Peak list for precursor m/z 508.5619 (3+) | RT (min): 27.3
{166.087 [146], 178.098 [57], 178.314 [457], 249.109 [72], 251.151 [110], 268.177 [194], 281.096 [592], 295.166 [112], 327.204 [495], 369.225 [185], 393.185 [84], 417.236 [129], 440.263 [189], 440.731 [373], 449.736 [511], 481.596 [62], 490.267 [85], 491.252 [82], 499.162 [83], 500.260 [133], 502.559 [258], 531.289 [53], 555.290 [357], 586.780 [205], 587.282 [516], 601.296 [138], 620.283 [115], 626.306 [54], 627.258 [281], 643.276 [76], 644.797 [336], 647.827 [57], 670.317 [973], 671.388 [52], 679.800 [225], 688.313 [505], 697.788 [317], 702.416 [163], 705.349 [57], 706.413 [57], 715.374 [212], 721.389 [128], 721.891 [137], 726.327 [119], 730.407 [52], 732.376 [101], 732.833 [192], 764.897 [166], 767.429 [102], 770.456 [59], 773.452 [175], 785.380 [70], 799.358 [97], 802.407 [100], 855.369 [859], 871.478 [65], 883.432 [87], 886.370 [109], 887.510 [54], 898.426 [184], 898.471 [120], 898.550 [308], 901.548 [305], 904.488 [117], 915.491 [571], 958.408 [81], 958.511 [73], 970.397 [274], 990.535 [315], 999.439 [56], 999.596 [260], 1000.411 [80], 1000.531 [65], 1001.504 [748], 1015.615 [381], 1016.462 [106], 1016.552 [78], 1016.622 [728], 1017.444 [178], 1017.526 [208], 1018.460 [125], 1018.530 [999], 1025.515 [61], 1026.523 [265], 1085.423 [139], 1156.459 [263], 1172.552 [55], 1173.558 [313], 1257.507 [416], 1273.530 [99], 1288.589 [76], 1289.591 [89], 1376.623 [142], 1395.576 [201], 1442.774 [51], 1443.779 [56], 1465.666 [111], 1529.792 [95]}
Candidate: IHTADDEVKM[Oxidation]DSF
Conf.: confident, 99%
Lower-ranked matches: none in contention
Mods: oxidation on M10
Bonds covered: 12 of 12
From protein: FRAS1-related extracellular matrix protein 2 (FREM2, Q5SZK8)
Position in protein: 1495-1507
Protein's organism: Homo sapiens
Order not fixed by the main ion series: none
What each peak is: 166.087 y1, 251.151 b2, 268.177 c2, 369.225 c3, 440.263 c4, 499.162 z4, 502.559 precursor-H2O+++, 555.290 c5, 587.282 c10++, 627.258 z5, 643.276 y5, 644.797 c11++, 670.317 c6, 679.800 b12++, 688.313 c12++, 697.788 z12++, 726.327 z6, 799.358 c7, 855.369 z7, 898.426 c8, 970.397 z8, 1025.515 c9-H, 1026.523 c9, 1085.423 z9, 1156.459 z10, 1172.552 c10-H, 1173.558 c10, 1257.507 z11, 1273.530 y11, 1288.589 c11, 1289.591 c11 isotope, 1395.576 z12+H

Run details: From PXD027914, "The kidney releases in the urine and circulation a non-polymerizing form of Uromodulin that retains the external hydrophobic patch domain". Sample from Homo sapiens. The sample: method: Orbitrap Fusion Lumos, chymotrypsin digest, EThcD. The proteins were cleaved with chymotrypsin. Which fragmentation method? EThcD.